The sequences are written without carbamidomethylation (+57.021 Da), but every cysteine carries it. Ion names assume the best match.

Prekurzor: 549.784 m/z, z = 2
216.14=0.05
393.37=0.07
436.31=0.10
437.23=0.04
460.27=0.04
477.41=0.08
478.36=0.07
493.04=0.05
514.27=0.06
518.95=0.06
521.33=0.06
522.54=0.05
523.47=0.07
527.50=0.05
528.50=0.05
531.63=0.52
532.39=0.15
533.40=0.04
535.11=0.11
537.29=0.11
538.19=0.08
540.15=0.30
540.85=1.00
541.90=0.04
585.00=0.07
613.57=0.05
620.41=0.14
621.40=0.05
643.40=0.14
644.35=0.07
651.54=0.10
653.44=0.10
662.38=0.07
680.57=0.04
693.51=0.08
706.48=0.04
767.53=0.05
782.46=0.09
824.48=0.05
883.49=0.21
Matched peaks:
y3 393.37
y5 653.44
y6 782.46
y7 883.49
b2 216.14
b6 706.48
prec-H2O(2+) 540.85
Call: NTTELFFAR (99%)
Modifications: none
Chemical formula: C50H75N13O15
Cleavages seen: 4 of 8
Source protein: Tetraspanin (A0A8W8KQF7)
Residues: 63-71
Organism: Magallana gigas
Observed mass: 1097.553 Da

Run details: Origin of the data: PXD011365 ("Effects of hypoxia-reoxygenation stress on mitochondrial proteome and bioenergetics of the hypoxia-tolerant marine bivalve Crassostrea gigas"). Source organism: Magallana gigas. The proteins underwent trypsin digestion. Low-resolution MS/MS; allow 0.5 m/z on fragment masses.